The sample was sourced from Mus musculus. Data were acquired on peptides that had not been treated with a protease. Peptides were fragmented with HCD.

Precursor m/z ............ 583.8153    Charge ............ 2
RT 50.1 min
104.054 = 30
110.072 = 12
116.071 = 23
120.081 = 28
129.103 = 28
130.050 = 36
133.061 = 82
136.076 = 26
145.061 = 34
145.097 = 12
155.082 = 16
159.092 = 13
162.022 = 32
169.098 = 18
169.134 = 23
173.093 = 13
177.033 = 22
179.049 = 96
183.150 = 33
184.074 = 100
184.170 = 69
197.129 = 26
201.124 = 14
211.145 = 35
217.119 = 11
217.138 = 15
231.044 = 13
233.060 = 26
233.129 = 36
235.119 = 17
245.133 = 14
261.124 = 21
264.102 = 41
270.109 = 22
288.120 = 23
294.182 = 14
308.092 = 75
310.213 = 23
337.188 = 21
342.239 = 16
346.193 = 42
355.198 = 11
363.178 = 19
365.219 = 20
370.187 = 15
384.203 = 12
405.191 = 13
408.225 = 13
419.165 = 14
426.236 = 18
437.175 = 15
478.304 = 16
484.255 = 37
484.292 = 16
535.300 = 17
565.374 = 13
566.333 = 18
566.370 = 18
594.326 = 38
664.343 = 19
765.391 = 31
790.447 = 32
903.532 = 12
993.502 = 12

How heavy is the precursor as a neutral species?
Evaluating 2 × (m/z − 1.00728) gives 1165.616 Da.

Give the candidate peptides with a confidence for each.
PASVAPAPVLMN
Confidence: 0.99
Other contenders: n/a

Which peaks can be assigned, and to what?
- immonium M, 104.054
- y1, 133.061
- b2, 169.098
- y2, 264.102
- b4-H2O, 337.188
- b4, 355.198
- b5-H2O, 408.225
- b5, 426.236
- a7, 566.333
- b7, 594.326
- b9, 790.447
- b10, 903.532

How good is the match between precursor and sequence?
Error in ppm: -0.4 (calculated m/z 583.8155).

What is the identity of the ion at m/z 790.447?
m/z: 790.447 | Ion: b9 | Description: the first 9 residues (PASVAPAPV), charge 1+